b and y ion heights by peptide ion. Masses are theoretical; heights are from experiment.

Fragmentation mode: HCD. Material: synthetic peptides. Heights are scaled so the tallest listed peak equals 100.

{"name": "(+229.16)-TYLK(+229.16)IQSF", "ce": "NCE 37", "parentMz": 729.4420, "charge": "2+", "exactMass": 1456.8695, "ions": [[166.086, 8, "y1+"], [253.118, 5, "y2+"], [331.218, 53, "b1+"], [381.177, 4, "y3+"], [482.815, 100, "b4++"], [494.281, 44, "b2+"], [539.357, 61, "b5++"], [603.387, 99, "b6++"], [607.365, 38, "b3+"], [646.903, 33, "b7++"], [851.519, 23, "y5+"], [964.603, 23, "y6+"], [1077.707, 3, "b5+"], [1127.666, 18, "y7+"]]}

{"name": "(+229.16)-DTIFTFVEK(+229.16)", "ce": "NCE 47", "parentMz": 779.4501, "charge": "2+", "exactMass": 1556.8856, "ions": [[345.197, 94, "b1+"], [376.276, 35, "y1+"], [446.245, 100, "b2+"], [505.318, 20, "y2+"], [559.329, 46, "b3+"], [604.387, 10, "y3+"], [706.397, 27, "b4+"], [751.455, 6, "y4+"], [807.445, 16, "b5+"], [852.503, 4, "y5+"], [954.513, 4, "b6+"], [999.571, 2, "y6+"], [1053.582, 1, "b7+"]]}

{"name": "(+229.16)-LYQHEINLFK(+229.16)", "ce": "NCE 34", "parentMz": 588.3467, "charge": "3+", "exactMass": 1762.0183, "ions": [[343.254, 2, "b1+"], [376.276, 20, "y1+"], [386.221, 44, "b4++"], [450.742, 100, "b5++"], [506.318, 6, "b2+"], [507.285, 18, "b6++"], [523.344, 46, "y2+"], [564.306, 32, "b7++"], [620.848, 11, "b8++"], [634.376, 42, "b3+"], [636.428, 18, "y3+"], [750.471, 36, "y4+"], [771.435, 7, "b4+"], [863.555, 17, "y5+"], [900.478, 5, "b5+"], [992.598, 4, "y6+"]]}

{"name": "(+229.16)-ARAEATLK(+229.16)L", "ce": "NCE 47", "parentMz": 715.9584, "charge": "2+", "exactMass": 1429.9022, "ions": [[301.207, 93, "b1+"], [457.308, 93, "b2+"], [489.360, 87, "y2+"], [528.346, 20, "b3+"], [602.444, 33, "y3+"], [657.388, 100, "b4+"], [703.492, 30, "y4+"], [728.425, 15, "b5+"], [774.529, 26, "y5+"], [829.473, 26, "b6+"], [942.557, 50, "b7+"], [974.608, 20, "y7+"]]}

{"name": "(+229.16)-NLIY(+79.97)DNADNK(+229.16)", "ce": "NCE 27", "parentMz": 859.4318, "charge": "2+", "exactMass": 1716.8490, "ions": [[344.213, 37, "b1+"], [376.276, 47, "y1+"], [457.297, 37, "b2+"], [490.319, 100, "y2+"], [570.381, 31, "b3+"], [605.346, 6, "y3+"], [676.383, 8, "y4+"], [790.426, 48, "y5+"], [813.411, 9, "b4+"], [905.453, 7, "y6+"], [928.438, 34, "b5+"], [1042.481, 5, "b6+"], [1113.518, 3, "b7+"], [1148.482, 12, "y7+"], [1228.545, 29, "b8+"], [1261.566, 8, "y8+"], [1374.650, 6, "y9+"]]}

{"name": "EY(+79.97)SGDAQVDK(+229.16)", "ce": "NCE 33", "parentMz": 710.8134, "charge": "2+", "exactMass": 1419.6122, "ions": [[373.080, 26, "b2+"], [376.276, 66, "y1+"], [460.112, 6, "b3+"], [491.303, 100, "y2+"], [517.133, 3, "b4+"], [590.371, 92, "y3+"], [632.160, 6, "b5+"], [703.197, 4, "b6+"], [718.430, 48, "y4+"], [789.467, 35, "y5+"], [831.256, 3, "b7+"], [904.494, 10, "y6+"], [961.515, 13, "y7+"], [1048.547, 22, "y8+"]]}

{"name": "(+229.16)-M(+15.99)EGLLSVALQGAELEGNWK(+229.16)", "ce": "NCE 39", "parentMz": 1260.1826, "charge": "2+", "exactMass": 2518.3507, "ions": [[376.276, 97, "y1+"], [377.206, 18, "b1+"], [506.248, 16, "b2+"], [562.355, 73, "y2+"], [563.270, 10, "b3+"], [733.419, 100, "y4+"], [789.438, 20, "b5+"], [862.462, 35, "y5+"], [876.470, 20, "b6+"], [975.538, 41, "b7+"], [1046.575, 13, "b8+"], [1104.589, 18, "y7+"], [1159.659, 5, "b9+"], [1175.626, 13, "y8+"], [1232.647, 38, "y9+"], [1287.718, 3, "b10+"], [1360.706, 16, "y10+"], [1473.790, 11, "y11+"], [1544.827, 17, "y12+"], [1643.895, 5, "y13+"], [1730.927, 6, "y14+"]]}

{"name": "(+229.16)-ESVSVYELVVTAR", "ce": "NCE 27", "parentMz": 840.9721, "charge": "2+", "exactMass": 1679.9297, "ions": [[175.119, 100, "y1+"], [246.156, 20, "y2+"], [347.204, 21, "y3+"], [359.213, 88, "b1+"], [446.245, 37, "b2+"], [545.313, 70, "b3+"], [632.345, 28, "b4+"], [658.425, 43, "y6+"], [731.414, 49, "b5+"], [787.467, 14, "y7+"], [950.531, 45, "y8+"], [1023.520, 52, "b7+"], [1136.631, 68, "y10+"], [1235.672, 35, "b9+"], [1322.731, 39, "y12+"], [1334.740, 20, "b10+"]]}

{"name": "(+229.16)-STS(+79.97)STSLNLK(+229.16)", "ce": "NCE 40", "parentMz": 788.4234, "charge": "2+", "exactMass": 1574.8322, "ions": [[317.202, 36, "b1+"], [376.276, 100, "y1+"], [418.250, 22, "b2+"], [489.360, 39, "y2+"], [603.403, 32, "y3+"], [716.487, 14, "y4+"], [904.567, 6, "y6+"], [991.599, 9, "y7+"]]}

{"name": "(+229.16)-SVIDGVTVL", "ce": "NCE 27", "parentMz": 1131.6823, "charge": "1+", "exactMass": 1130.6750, "ions": [[317.202, 6, "b1+"], [416.271, 20, "b2+"], [529.355, 27, "b3+"], [644.382, 100, "b4+"], [701.403, 20, "b5+"], [716.419, 1, "y7+"], [800.472, 80, "b6+"], [901.519, 51, "b7+"], [1000.588, 63, "b8+"]]}

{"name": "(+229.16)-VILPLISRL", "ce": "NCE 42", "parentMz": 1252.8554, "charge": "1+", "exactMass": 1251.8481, "ions": [[329.239, 100, "b1+"], [375.235, 4, "y3+"], [442.323, 91, "b2+"], [555.407, 53, "b3+"], [652.460, 6, "b4+"], [698.456, 8, "y6+"], [765.544, 9, "b5+"], [878.628, 4, "b6+"], [1121.761, 3, "b8+"]]}

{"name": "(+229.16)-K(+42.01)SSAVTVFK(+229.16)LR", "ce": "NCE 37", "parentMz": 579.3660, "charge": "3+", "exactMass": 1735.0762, "ions": [[175.119, 70, "y1+"], [288.203, 11, "y2+"], [396.768, 15, "y4++"], [400.276, 39, "b1+"], [423.250, 31, "b6++"], [446.303, 15, "y5++"], [487.308, 12, "b2+"], [496.826, 24, "y6++"], [546.361, 11, "y7++"], [574.340, 33, "b3+"], [581.879, 14, "y8++"], [625.395, 32, "y9++"], [645.377, 100, "b4+"], [668.911, 93, "y10++"], [724.948, 80, "b9++"], [744.445, 49, "b5+"], [781.490, 58, "b10++"], [792.529, 49, "y4+"], [845.493, 40, "b6+"], [891.598, 13, "y5+"], [992.645, 38, "y6+"], [1249.783, 12, "y9+"]]}